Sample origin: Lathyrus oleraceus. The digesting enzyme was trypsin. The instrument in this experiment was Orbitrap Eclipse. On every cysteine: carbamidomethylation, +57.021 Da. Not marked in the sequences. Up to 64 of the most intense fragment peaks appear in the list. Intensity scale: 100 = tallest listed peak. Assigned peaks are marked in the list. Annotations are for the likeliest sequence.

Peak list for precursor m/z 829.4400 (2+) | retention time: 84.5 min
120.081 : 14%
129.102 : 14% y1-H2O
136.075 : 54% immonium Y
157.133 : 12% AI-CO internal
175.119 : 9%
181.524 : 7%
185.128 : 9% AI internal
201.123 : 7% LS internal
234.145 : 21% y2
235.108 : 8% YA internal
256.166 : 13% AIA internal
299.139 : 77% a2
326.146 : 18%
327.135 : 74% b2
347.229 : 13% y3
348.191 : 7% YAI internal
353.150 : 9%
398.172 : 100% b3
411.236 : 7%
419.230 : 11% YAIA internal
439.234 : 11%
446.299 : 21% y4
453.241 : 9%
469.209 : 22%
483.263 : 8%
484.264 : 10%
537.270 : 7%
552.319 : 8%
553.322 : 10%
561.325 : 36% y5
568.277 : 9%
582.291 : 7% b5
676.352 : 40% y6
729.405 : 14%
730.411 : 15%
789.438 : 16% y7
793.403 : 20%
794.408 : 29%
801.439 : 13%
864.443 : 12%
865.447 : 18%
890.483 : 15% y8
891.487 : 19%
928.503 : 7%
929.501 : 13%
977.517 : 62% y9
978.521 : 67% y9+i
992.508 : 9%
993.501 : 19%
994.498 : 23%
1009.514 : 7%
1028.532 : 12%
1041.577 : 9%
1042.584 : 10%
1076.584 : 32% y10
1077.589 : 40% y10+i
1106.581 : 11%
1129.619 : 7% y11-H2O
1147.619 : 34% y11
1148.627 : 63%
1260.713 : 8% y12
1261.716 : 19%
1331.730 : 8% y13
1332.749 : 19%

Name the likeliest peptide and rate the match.
YYAIAVSTLN(deam)DVLSK (99%)